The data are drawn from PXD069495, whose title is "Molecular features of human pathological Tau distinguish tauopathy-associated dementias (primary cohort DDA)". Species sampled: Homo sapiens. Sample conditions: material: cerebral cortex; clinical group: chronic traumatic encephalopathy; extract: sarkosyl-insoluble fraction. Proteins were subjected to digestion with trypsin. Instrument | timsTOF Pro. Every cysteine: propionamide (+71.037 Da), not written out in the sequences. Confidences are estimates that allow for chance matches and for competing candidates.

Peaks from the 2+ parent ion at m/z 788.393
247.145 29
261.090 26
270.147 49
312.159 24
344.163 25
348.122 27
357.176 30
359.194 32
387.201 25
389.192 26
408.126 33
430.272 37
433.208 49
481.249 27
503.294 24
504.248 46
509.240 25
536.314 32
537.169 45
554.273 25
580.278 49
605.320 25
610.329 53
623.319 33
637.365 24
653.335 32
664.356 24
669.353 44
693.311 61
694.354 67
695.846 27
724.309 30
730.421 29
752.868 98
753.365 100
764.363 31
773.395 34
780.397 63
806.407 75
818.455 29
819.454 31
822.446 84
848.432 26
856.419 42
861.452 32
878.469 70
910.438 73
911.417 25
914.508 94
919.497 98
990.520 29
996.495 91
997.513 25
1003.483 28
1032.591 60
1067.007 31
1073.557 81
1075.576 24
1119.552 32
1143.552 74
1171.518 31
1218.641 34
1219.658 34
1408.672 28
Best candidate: APTYFCGQTLTFR
Certainty: 0.99
Other candidates: n/a
Formula: C72H106N18O20S
Calculated mass: 1574.7551 Da
Bonds covered: 7 of 12
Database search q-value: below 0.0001
Protein: Cytokine receptor-like factor 3 (CRLF3, Q8IUI8)
Position in protein: 308-320
Residues whose order the peaks leave open: P2-T3, G7-Q8, L10-R13
Fragment ions:
- y12^2+ isotope, 753.365
- y12^2+, 752.868
- y8, 996.495
- y7, 822.446
- y9, 1143.552
- b3, 270.147
- b5, 580.278
- b4, 433.208
- y4, 536.314
- int(PTYF), 509.240
- y5, 637.365
Likely co-fragmented peptide: MEM(ox)EMEQVFEMK/2 at m/z 789.33, with b2 261.090, b3 408.126, b4 537.169, y5 653.335, y7 910.438